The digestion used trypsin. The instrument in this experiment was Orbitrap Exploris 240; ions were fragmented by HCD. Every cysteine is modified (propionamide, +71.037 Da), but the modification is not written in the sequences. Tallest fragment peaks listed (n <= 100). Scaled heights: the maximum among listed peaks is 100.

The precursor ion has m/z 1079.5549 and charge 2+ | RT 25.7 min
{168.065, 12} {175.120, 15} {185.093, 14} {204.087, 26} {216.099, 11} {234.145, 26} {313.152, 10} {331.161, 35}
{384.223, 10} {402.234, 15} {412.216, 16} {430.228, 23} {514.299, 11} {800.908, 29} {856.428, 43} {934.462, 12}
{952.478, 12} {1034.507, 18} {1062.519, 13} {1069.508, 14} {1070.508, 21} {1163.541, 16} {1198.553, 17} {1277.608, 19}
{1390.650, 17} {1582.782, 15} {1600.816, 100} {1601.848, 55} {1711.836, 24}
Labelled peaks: 234.145 -> y2 | 1034.507 -> y9 | 1163.541 -> y10 | 1277.608 -> y11 | 1600.816 -> y14 | 800.908 -> y14²⁺ | 331.161 -> b4 | 430.228 -> b5 | 1582.782 -> y14-H2O | 1711.836 -> y15-NH3 | 856.428 -> y15-NH3²⁺ | 934.462 -> y17-NH3²⁺ | 313.152 -> b4-H2O | 412.216 -> b5-H2O | 402.234 -> a5 | 384.223 -> internal VGVQ
Match: SSVGVQPILNEHTFCAGLSK
Conf.: 0.90
Formula: C94H152N26O30S | Theoretical neutral mass: 2157.0888 Da | Matched intensity: 63% | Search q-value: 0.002 | Observed mass: 2157.095 Da